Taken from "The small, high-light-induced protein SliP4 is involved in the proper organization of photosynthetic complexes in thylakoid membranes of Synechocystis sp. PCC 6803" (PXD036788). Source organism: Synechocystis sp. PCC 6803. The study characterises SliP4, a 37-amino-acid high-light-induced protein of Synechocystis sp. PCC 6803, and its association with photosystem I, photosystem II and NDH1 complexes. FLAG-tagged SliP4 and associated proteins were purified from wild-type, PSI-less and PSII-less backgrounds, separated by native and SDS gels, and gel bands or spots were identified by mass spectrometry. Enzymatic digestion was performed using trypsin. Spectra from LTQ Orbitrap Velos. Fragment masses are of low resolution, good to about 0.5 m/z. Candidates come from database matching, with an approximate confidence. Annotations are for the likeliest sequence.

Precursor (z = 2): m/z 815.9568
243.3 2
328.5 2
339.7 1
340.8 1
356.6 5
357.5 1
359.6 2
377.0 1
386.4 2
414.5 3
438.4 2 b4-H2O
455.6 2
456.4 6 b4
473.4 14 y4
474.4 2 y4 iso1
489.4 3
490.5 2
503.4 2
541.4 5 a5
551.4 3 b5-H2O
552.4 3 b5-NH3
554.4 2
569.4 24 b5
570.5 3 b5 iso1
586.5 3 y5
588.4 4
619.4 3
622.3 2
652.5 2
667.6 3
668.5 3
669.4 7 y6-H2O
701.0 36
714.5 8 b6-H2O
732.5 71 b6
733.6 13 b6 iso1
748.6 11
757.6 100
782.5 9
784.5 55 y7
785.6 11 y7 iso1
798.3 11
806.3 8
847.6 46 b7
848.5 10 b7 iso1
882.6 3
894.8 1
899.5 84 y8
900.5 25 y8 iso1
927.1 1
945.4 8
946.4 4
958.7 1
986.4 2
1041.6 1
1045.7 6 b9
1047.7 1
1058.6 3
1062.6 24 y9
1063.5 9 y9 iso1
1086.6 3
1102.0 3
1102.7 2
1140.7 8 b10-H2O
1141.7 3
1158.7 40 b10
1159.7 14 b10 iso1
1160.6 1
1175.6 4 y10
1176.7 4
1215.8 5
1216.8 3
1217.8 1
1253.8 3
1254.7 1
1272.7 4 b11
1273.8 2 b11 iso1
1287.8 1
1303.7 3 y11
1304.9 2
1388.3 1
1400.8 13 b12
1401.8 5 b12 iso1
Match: LITQIYDPTINQLV
Probability correct: 0.99
Modifications: none
Chemical formula: C75H123N17O23
Precursor mass error: +0.8 ppm
Specificity: one end was not made by the enzyme